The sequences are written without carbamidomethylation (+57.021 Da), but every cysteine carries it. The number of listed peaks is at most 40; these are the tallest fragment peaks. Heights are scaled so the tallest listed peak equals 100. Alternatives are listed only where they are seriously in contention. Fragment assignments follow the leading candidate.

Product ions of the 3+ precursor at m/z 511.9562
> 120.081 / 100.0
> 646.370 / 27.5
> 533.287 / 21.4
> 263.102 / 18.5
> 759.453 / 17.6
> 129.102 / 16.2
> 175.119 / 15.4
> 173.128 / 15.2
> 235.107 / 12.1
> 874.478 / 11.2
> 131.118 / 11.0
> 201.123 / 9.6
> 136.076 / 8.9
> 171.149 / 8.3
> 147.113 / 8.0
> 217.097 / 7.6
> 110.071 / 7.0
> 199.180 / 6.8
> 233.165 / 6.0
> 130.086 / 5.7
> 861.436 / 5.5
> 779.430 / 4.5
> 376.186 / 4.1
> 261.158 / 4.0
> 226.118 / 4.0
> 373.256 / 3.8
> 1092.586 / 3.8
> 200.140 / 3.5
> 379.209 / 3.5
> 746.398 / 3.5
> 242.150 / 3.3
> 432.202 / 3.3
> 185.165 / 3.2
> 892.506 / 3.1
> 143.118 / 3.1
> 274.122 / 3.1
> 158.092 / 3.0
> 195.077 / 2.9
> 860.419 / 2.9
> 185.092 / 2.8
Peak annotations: 120.081 (immonium F), 129.102 (y1-H2O), 147.113 (y1), 130.086 (y1-NH3), 779.430 (y6), 376.186 (internal DFL), 1092.586 (y9), 242.150 (b2), 892.506 (y7)
Ranking:
- LQSLEAIEKDFLK, strong, 90%
PTMs: none
Chemical formula: C70H116N16O22
Intensity explained: 37%
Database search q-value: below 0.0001
From protein: Filamin A-interacting protein 1-like (FILIP1L, Q4L180)
Species: Homo sapiens
Measured neutral mass: 1532.847 Da
Residues the ladder does not order: L1-Q2, S3-L4, E5-A6, E8-L12

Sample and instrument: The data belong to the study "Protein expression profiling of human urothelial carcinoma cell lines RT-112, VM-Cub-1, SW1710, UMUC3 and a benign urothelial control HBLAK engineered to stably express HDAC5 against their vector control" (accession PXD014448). Origin (species): Homo sapiens. Sample conditions: strain: SW1710; material: cultured cells; genotype: HDAC5 overexpression (lentiviral); health: urothelial carcinoma; medium: DMEM GlutaMAX with 10% fetal calf serum. The proteins had been digested by trypsin. Fragmentation was carried out by HCD, with Q Exactive as the instrument.